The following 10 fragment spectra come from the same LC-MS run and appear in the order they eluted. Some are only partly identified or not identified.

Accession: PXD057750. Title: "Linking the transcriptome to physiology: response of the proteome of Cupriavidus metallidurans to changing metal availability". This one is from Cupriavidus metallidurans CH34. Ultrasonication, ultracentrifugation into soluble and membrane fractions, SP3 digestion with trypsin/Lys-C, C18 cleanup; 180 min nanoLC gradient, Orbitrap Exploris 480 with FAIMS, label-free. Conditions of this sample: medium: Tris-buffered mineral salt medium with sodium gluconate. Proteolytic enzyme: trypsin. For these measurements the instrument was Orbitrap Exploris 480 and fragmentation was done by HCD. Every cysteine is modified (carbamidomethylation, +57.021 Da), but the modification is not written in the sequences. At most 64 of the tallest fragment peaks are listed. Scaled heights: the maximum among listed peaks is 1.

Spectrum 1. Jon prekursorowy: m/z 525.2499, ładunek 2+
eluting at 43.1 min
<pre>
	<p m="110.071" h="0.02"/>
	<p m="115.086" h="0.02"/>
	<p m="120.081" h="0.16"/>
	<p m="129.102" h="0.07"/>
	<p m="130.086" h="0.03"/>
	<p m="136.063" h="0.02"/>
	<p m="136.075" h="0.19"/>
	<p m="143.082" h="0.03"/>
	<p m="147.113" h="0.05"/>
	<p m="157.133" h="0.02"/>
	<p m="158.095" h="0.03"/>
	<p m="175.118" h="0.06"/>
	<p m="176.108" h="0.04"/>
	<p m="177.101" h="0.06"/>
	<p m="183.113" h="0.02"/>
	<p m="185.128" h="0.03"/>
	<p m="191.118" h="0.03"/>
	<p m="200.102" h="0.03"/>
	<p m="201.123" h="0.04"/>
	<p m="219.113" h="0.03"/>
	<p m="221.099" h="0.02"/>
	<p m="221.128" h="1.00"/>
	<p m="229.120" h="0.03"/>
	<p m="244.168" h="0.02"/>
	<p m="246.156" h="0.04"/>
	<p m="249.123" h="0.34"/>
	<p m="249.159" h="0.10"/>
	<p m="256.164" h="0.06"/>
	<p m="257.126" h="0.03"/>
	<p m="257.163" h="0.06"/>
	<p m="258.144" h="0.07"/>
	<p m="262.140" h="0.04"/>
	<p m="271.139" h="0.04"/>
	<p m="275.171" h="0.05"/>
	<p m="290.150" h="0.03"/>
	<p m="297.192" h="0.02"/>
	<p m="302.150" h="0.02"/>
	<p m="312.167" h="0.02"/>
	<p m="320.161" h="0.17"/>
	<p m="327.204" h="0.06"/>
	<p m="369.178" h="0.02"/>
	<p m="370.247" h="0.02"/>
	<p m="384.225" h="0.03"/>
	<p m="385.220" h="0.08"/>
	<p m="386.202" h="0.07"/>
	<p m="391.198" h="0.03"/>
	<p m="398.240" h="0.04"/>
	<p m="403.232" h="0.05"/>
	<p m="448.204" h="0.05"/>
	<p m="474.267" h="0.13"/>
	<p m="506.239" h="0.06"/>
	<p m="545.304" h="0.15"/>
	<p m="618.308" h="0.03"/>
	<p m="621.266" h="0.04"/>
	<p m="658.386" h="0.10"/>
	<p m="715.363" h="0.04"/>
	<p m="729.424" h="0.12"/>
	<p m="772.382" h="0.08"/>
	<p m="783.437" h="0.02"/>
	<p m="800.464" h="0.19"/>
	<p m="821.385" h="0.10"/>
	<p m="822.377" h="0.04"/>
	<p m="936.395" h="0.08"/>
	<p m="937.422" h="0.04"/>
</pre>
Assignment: IDSLDMEAR (prob. 0.90)
Identified fragments: y1-NH3 158.095, y1 175.118, a2 201.123, b2 229.120, y2 246.156, y4 506.239, y5 621.266, y7 821.385, y8 936.395
Likely interfering peptide: TFAALAAQQK, charge 2, m/z 524.79; its peaks: y1 147.113, b2 249.123, y2 275.171, b3 320.161, b4 391.198, y3 403.232, y4 474.267, y5 545.304, y6 658.386, y7 729.424, y8 800.464

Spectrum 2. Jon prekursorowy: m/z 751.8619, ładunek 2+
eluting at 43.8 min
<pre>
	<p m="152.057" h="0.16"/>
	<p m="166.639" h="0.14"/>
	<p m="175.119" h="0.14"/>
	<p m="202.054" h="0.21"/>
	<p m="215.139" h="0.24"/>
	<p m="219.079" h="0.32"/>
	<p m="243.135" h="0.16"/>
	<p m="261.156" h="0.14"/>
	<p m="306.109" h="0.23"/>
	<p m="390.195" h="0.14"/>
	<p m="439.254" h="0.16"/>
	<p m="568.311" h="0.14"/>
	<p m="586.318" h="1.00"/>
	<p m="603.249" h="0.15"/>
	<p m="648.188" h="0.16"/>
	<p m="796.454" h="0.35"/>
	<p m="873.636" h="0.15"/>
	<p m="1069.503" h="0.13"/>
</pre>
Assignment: AM[Oxidation]SDSAGAPIPVEGGK (prob. 0.90)
Identified fragments: b2 219.079, y3 261.156, b3 306.109, y4 390.195, int(IPVE) 439.254, y6-H2O 568.311, y6 586.318, y8 796.454

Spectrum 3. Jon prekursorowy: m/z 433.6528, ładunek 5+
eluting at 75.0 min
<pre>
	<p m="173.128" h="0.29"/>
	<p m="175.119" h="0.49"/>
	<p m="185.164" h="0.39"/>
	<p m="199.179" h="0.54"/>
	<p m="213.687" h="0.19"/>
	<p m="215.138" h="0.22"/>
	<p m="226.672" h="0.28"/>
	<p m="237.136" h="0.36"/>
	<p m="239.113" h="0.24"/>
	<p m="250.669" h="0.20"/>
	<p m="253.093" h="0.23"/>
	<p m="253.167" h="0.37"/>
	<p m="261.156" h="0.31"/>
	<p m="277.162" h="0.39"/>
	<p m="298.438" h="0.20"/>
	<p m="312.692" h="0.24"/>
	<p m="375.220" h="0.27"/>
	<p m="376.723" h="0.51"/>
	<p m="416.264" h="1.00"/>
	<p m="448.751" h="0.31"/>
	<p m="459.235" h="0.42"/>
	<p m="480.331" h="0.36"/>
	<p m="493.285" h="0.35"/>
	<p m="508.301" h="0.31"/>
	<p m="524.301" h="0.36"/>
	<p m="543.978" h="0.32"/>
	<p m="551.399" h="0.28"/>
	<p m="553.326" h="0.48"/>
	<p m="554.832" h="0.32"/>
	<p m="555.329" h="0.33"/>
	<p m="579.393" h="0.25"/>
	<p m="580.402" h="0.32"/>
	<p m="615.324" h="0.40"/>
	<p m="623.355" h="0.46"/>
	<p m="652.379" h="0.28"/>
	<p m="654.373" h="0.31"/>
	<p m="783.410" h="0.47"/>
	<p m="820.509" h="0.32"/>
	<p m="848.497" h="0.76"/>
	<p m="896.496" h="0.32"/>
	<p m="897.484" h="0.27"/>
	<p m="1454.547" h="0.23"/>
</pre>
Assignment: AGLERPVPVHVLIETHGALR (prob. 0.90)
Identified fragments: y1 175.119, y5++ 277.162, y4 416.264, y8++ 448.751, y5 553.326, y10++ 554.832, y10++ iso1 555.329, y11++ 623.355, y6 654.373, y7 783.410, y8 896.496

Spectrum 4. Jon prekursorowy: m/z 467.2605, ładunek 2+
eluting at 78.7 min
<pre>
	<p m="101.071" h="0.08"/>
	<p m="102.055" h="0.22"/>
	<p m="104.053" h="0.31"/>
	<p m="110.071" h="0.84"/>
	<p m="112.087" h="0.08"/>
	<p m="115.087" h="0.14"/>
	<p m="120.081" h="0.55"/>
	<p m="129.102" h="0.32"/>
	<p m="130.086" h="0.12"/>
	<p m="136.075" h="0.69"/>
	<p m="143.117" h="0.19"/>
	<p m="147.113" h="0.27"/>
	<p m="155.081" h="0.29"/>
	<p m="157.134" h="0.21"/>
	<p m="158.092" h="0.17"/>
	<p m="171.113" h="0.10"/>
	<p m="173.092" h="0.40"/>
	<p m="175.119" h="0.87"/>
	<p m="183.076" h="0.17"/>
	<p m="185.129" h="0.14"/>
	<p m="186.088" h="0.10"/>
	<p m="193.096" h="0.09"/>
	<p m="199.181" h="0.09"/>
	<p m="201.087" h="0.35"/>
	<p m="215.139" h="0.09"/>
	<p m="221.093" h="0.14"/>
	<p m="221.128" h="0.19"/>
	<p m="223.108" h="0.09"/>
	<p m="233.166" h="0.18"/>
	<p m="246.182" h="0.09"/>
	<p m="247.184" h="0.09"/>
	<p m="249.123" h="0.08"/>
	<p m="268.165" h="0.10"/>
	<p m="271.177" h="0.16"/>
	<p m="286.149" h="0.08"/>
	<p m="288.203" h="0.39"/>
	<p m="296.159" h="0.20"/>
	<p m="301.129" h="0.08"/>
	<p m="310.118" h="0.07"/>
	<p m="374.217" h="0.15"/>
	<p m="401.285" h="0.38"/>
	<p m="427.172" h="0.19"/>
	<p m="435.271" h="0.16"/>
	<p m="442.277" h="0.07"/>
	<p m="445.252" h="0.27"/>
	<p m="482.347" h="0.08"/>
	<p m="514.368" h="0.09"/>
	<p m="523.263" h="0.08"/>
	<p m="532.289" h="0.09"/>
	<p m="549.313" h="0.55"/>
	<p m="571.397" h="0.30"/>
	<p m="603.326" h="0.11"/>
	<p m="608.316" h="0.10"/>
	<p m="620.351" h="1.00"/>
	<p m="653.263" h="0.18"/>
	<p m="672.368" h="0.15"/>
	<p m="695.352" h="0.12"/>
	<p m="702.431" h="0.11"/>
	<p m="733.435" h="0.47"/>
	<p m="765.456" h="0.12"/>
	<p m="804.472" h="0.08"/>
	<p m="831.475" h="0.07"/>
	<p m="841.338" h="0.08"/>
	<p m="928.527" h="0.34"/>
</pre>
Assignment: EALANFLR (prob. 0.99)
Identified fragments: a1 102.055, immonium R-NH3 112.087, immonium F 120.081, int(AL-CO) 157.134, y1-NH3 158.092, a2 173.092, y1 175.119, b2-H2O 183.076, int(AL) 185.129, int(AN) 186.088, b2 201.087, y2-NH3 271.177, y2 288.203, b3-H2O 296.159, y3 435.271, y4-NH3 532.289, y4 549.313, y5-NH3 603.326, y5 620.351, y6 733.435, y7 804.472

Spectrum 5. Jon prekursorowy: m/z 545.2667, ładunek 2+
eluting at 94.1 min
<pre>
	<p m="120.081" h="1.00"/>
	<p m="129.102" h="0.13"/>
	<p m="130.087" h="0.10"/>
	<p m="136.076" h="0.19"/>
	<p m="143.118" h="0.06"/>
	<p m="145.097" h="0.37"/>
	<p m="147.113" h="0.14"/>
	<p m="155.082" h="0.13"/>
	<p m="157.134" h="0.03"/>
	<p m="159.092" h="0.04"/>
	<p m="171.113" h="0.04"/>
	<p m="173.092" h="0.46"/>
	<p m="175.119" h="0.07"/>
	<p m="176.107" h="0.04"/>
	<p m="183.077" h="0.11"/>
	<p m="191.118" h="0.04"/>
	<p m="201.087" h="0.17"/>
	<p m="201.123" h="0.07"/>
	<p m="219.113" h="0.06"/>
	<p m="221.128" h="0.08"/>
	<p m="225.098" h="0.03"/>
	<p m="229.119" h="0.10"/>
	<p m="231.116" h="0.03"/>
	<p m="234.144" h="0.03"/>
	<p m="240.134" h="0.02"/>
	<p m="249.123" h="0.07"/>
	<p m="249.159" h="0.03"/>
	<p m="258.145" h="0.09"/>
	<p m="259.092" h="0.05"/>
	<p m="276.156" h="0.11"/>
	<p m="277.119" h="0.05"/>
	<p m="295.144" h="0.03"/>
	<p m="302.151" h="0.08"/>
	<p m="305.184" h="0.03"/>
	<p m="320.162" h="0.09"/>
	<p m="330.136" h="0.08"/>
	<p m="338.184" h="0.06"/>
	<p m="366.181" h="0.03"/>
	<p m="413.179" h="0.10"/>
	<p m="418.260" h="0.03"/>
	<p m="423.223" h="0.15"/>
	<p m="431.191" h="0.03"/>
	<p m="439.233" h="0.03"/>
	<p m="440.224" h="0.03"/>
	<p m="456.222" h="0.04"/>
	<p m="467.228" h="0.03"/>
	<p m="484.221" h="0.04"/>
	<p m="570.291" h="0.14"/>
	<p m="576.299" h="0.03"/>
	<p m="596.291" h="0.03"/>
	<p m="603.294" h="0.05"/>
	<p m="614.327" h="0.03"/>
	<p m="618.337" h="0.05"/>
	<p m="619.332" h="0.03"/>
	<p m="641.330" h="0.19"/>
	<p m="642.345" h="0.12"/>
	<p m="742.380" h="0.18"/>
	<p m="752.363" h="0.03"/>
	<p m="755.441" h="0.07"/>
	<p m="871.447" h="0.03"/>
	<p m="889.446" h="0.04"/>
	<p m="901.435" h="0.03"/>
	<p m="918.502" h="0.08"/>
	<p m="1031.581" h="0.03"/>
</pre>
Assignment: EAFTAFFEK (prob. 0.99)
Identified fragments: immonium F 120.081, y1-H2O 129.102, y1-NH3 130.087, y1 147.113, a2 173.092, b2-H2O 183.077, int(AF-CO) 191.118, b2 201.087, int(AF) 219.113, int(FT-CO) 221.128, int(FT) 249.123, y2-H2O 258.145, y2 276.156, int(FE) 277.119, int(FF) 295.144, a3 320.162, int(AFF) 366.181, y3 423.223, b4-H2O 431.191, int(FTAF) 467.228, y4 570.291, y5 641.330, y6 742.380, y7 889.446

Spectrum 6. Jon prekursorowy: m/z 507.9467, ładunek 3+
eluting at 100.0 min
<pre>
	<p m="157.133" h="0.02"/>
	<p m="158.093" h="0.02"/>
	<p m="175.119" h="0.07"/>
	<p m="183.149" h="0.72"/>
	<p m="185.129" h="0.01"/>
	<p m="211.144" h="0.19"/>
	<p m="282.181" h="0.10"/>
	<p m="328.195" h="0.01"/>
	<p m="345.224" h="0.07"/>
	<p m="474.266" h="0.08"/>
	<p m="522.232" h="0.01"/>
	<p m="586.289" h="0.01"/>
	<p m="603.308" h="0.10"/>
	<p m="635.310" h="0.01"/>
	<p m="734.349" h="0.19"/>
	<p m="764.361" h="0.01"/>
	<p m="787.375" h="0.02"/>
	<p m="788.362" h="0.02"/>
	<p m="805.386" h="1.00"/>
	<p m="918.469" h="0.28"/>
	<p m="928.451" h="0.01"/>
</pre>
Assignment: unassigned

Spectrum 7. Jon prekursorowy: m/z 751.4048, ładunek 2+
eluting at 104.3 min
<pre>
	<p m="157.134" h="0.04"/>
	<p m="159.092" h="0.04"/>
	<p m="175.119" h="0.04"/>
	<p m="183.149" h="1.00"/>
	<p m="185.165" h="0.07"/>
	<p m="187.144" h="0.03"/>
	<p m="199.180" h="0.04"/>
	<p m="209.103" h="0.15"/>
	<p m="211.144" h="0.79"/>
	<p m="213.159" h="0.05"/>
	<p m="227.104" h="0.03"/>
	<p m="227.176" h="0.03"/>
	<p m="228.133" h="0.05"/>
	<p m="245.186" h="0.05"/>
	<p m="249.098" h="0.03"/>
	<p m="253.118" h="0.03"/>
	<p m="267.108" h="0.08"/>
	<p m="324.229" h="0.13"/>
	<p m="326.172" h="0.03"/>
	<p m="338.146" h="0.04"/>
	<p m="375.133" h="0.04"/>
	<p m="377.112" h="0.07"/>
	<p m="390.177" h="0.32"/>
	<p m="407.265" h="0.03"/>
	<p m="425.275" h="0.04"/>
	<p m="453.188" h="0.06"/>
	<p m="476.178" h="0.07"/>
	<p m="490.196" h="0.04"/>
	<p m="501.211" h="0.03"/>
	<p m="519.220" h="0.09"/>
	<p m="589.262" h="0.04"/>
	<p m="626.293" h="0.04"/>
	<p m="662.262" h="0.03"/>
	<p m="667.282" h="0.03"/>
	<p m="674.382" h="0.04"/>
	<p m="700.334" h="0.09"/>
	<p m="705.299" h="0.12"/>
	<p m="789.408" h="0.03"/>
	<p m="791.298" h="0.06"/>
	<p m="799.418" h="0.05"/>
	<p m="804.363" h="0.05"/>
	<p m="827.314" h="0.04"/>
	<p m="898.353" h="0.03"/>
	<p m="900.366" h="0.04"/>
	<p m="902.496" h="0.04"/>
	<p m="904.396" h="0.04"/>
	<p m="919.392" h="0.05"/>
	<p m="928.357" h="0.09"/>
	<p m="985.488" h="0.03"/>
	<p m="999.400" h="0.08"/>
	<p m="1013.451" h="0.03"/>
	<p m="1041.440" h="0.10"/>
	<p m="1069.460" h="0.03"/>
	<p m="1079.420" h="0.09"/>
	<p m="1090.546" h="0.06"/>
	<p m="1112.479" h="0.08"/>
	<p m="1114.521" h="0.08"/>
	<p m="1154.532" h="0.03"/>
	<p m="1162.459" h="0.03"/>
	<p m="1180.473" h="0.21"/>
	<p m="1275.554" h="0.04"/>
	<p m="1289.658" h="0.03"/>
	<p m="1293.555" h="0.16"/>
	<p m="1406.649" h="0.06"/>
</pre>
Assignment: VLAQGMLDTGLLDR (prob. 0.90)
Identified fragments: y1 175.119, a2 185.165, b2 213.159, y6 674.382, y7 789.408, y8 902.496, y10 1090.546, y12 1289.658

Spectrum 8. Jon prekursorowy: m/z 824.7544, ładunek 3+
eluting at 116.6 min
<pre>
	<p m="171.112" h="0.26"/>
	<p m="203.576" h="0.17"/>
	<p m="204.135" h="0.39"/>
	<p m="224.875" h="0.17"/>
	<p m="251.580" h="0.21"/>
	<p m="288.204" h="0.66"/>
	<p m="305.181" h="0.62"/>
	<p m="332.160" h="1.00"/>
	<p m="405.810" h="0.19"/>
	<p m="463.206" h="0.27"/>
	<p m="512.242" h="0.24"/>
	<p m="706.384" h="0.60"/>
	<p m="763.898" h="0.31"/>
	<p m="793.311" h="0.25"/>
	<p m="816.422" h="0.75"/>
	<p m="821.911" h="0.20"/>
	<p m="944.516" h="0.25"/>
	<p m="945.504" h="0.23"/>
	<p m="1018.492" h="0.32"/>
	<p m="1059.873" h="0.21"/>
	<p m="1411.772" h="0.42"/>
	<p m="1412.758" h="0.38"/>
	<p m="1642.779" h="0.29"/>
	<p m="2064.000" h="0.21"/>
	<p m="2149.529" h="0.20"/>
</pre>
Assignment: LGVPAYMVDDPEQLKPEWVTGK (prob. 0.90)
Identified fragments: b2 171.112, y2 204.135, y3 305.181, int(PAY) 332.160, y12++ 706.384, y13++ 763.898, y7 816.422, y8 944.516, y12 1411.772

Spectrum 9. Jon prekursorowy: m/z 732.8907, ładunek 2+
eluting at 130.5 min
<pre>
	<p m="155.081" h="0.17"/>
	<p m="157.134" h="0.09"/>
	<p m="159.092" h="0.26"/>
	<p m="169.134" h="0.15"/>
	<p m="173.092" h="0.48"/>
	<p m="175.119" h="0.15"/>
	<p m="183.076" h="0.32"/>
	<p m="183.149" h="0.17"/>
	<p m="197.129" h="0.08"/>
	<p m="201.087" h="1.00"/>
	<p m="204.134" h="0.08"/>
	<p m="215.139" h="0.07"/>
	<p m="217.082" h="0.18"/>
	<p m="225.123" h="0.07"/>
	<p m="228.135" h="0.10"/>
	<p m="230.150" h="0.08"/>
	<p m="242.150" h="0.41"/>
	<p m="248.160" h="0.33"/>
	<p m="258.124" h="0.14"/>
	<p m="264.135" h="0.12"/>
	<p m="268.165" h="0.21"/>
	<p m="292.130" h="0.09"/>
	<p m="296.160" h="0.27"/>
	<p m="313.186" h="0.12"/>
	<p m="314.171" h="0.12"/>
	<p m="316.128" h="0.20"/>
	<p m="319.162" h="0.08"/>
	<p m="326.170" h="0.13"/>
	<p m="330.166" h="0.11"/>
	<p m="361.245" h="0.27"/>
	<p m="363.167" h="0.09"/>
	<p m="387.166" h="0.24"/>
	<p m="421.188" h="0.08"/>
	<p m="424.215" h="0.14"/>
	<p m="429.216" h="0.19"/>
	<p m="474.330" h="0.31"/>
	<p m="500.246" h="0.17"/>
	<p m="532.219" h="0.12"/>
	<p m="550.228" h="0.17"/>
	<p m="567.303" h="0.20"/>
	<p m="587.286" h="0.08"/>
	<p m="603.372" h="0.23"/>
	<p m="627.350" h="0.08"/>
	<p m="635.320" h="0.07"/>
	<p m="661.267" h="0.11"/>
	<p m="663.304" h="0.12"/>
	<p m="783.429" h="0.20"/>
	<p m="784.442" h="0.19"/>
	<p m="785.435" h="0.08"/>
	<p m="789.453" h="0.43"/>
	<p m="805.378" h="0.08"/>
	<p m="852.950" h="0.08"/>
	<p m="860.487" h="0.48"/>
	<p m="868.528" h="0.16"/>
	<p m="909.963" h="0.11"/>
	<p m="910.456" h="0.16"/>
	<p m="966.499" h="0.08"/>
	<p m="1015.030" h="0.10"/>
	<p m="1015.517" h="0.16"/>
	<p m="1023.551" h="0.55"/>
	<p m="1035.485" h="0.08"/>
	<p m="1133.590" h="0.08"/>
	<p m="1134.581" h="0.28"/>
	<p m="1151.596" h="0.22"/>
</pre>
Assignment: EAIQYAWELLTK (prob. 0.99)
Identified fragments: immonium W 159.092, a2 173.092, b2-H2O 183.076, int(LT-H2O) 197.129, b2 201.087, int(LT) 215.139, y2-H2O 230.150, int(IQ) 242.150, y2 248.160, int(AW) 258.124, int(QY-CO) 264.135, int(QY) 292.130, b3-H2O 296.160, int(AIQ) 313.186, b3 314.171, int(WE) 316.128, y3 361.245, int(QYA) 363.167, int(AWE) 387.166, int(YAW) 421.188, b4-H2O 424.215, int(WEL) 429.216, y4 474.330, int(YAWE) 550.228, y9-H2O++ 567.303, b5-H2O 587.286, y5 603.372, y6 789.453, y7 860.487, y8 1023.551, y9-H2O 1133.590, y9-NH3 1134.581

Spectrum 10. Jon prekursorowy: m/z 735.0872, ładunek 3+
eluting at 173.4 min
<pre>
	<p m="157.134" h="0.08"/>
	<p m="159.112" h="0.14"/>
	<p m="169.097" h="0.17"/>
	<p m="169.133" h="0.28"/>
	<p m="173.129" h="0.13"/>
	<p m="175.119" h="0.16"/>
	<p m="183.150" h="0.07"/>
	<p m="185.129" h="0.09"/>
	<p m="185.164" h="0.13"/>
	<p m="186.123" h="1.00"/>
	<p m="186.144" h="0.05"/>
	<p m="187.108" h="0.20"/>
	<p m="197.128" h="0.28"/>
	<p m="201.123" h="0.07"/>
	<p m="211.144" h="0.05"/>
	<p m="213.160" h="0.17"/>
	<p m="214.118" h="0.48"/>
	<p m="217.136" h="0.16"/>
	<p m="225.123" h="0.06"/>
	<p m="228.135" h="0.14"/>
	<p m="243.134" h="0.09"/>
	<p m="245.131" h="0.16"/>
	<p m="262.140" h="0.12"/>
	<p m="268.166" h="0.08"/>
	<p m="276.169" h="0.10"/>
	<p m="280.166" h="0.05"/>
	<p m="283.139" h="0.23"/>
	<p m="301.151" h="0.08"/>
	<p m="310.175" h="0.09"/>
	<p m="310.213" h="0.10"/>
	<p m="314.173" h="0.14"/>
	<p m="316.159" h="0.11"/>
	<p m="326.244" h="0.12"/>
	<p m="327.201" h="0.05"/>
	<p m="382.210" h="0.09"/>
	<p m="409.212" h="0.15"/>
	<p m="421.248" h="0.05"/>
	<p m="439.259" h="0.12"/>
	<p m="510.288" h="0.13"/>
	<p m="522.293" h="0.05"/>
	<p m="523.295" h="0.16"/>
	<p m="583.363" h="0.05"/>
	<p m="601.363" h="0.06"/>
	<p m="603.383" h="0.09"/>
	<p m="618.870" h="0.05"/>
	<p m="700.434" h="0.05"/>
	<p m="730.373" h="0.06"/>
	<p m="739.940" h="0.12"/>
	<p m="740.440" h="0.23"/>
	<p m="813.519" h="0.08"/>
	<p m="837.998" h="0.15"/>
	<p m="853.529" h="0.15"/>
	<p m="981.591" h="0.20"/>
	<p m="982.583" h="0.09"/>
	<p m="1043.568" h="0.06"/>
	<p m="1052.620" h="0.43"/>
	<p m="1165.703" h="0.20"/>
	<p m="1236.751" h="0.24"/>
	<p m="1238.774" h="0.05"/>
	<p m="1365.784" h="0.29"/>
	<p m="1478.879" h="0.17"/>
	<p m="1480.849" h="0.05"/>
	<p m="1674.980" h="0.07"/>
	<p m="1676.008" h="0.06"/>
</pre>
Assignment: NVSVEPVLEAIAQIHTLLTR (prob. 0.99)
Identified fragments: int(AI-CO) 157.134, int(VS-CO) 159.112, int(VS-H2O) 169.097, int(PV-CO) 169.133, y1 175.119, int(AI) 185.129, int(VL-CO) 185.164, a2 186.123, int(VS) 187.108, int(PV) 197.128, int(VL) 213.160, b2 214.118, int(LE-H2O) 225.123, int(LE) 243.134, y2 276.169, b3-H2O 283.139, b3 301.151, int(PVL) 310.213, int(LEA) 314.173, b4-H2O 382.210, y10++ 583.363, y5 603.383, y11++ 618.870, y13++ 739.940, y6 740.440, y15++ 837.998, y7 853.529, y8 981.591, y9 1052.620, y10 1165.703, y11 1236.751, y12 1365.784, y13 1478.879, y15 1674.980